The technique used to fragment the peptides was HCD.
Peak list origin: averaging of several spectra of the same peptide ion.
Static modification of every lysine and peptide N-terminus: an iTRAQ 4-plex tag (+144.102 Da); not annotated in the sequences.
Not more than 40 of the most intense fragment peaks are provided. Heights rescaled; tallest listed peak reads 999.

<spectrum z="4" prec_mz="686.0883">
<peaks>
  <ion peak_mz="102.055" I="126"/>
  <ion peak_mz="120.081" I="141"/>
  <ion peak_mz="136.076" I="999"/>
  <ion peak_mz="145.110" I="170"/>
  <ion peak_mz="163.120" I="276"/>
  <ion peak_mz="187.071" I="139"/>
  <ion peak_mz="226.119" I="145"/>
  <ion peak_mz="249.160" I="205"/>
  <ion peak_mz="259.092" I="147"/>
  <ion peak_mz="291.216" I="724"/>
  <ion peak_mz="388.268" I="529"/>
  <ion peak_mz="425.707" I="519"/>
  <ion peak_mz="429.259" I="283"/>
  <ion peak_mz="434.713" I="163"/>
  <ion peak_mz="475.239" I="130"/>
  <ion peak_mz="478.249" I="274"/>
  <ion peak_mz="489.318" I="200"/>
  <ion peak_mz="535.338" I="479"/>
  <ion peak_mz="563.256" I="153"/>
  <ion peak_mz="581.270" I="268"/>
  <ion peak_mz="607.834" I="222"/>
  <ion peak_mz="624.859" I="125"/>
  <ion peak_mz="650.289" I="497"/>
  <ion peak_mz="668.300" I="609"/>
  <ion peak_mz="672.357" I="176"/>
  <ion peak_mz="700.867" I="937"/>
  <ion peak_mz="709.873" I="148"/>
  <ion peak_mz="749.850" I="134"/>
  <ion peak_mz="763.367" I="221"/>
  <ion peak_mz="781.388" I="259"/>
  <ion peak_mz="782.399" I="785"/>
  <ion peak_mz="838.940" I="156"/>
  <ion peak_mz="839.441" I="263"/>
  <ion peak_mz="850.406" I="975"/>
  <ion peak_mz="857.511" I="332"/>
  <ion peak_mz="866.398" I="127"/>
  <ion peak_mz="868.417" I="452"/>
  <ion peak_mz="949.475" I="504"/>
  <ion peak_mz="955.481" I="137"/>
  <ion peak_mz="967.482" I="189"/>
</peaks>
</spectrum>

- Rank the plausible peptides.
  - EGSYSISVLYGEEEVPRS[Phospho]PFK [99%]

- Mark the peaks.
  [(102.06, "imm E"), (120.08, "imm F"), (136.08, "imm Y"), (145.11, "tag ion"), (187.07, "int. GE"), (259.09, "int. EE"), (291.22, "y1"), (429.26, "y6-H3PO4^2"), (478.25, "y6^2"), (535.34, "y3"), (563.26, "b4-H2O"), (581.27, "b4"), (607.83, "y9-H3PO4^2"), (650.29, "b5-H2O"), (668.30, "b5"), (672.36, "y10-H3PO4^2"), (700.87, "y11-H3PO4^2"), (749.85, "y11^2"), (763.37, "b6-H2O"), (781.39, "b6"), (782.40, "y12-H3PO4^2"), (838.94, "y13-H3PO4^2"), (839.44, "y13-H3PO4^2+i"), (850.41, "b7-H2O"), (857.51, "y6-H3PO4"), (868.42, "b7"), (949.48, "b8-H2O"), (955.48, "y6"), (967.48, "b8")]

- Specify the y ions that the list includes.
  y1, y3, y6 and y11.

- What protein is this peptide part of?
  Filamin-A (Flna, Q8BTM8), residues 1516 to 1536.